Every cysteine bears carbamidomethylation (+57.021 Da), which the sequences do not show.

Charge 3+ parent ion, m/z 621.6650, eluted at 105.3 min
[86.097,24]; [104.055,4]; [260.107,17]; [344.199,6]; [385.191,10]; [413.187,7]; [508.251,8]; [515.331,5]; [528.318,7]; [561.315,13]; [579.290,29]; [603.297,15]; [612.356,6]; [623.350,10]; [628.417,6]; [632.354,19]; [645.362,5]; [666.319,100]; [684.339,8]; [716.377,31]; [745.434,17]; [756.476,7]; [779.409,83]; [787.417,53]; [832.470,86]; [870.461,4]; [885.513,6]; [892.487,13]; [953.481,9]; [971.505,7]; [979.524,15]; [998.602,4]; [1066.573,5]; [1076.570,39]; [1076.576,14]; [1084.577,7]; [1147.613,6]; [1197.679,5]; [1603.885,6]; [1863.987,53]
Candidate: MQPFVIAPSILSADFAR
Confidence in the match: confident, 99%
Molecular formula: C86H135N21O23S
Calculated monoisotopic mass: 1861.9760 Da
Mass error: -1.5 ppm
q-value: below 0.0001
Annotated peaks: 508.251 is y4; 579.290 is y5; 666.319 is y6; 779.409 is y7; 892.487 is y8; 979.524 is y9; 1076.576 is y10; 1147.613 is y11; 1603.885 is y15; 260.107 is b2; 603.297 is b5; 716.377 is b6; 787.417 is b7; 971.505 is b9; 1084.577 is b10; 1197.679 is b11; 1066.573 is b10-H2O; 344.199 is int PFV; 528.318 is int PFVIA; 86.097 is imm L/I; 104.055 is imm M

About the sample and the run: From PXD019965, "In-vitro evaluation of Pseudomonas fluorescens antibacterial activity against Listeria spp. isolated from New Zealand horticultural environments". This sample is of Pseudomonas fluorescens origin. The sample: material: cells; medium: BHI broth; time: 24 h growth; extract: whole-cell lysate, tryptic digest. Protease: trypsin. Instrument for these spectra: TripleTOF 6600.